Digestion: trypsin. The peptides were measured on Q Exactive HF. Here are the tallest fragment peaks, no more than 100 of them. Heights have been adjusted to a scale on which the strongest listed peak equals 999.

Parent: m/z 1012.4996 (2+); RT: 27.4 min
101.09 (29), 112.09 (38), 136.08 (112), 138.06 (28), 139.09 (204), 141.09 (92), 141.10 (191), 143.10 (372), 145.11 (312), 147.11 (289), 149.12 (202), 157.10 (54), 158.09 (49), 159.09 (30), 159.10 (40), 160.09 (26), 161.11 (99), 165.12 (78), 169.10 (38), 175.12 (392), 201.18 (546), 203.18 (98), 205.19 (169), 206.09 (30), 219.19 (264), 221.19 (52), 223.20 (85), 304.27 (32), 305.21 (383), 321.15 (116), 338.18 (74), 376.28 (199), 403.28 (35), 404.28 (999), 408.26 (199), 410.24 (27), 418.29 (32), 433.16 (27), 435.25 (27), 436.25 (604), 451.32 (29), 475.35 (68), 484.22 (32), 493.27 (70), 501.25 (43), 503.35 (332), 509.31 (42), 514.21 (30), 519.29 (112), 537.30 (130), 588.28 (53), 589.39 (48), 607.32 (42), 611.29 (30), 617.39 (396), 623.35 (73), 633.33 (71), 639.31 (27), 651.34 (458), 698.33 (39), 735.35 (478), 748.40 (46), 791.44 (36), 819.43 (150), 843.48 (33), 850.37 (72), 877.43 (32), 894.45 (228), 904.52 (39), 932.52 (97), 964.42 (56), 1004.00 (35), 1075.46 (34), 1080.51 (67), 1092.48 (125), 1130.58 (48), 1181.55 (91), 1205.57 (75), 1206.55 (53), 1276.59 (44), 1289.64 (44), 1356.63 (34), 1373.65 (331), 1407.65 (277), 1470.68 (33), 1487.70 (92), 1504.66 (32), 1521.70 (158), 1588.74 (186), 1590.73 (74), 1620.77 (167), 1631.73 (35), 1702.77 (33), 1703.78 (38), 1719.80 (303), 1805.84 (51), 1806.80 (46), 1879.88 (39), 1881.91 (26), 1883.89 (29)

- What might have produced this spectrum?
  [+304.2054]-MTNPAIQNDFSYYR
ID confidence: confident

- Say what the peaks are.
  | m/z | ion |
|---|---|
| 175.12 | y1 |
| 338.18 | y2 |
| 501.25 | y3 |
| 588.28 | y4 |
| 735.35 | y5 |
| 850.37 | y6 |
| 964.42 | y7 |
| 1092.48 | y8 |
| 1205.57 | y9 |
| 1276.59 | y10 |
| 1373.65 | y11 |
| 1487.70 | y12 |
| 1588.74 | y13 |
| 436.25 | b1 |
| 537.30 | b2 |
| 651.34 | b3 |
| 748.40 | b4 |
| 819.43 | b5 |
| 932.52 | b6 |
| 1289.64 | b9 |
| 158.09 | y1-17 |
| 321.15 | y2-17 |
| 484.22 | y3-17 |
| 1075.46 | y8-17 |
| 1356.63 | y11-17 |
| 1470.68 | y12-17 |
| 519.29 | b2-18 |
| 633.33 | b3-18 |
| 408.26 | a1 |
| 509.31 | a2 |
| 623.35 | a3 |
| 791.44 | a5 |
| 904.52 | a6 |
| 639.31 | int(PAIQND) |
| 112.09 | R-17 immonium |
| 136.08 | Y immonium |
| 305.21 | intact tag |

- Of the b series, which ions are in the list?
  b1, b2, b3, b4, b5, b6 and b9.

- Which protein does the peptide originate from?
  Family with sequence similarity 49 member Bb (A0A3Q1F725), residues 148 to 161 (not unique: other genes encoding it, 4).

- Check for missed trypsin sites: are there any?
  None.

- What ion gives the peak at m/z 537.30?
  The annotation at m/z 537.30 is b2, which stands for the first 2 residues (MT), charge 1+.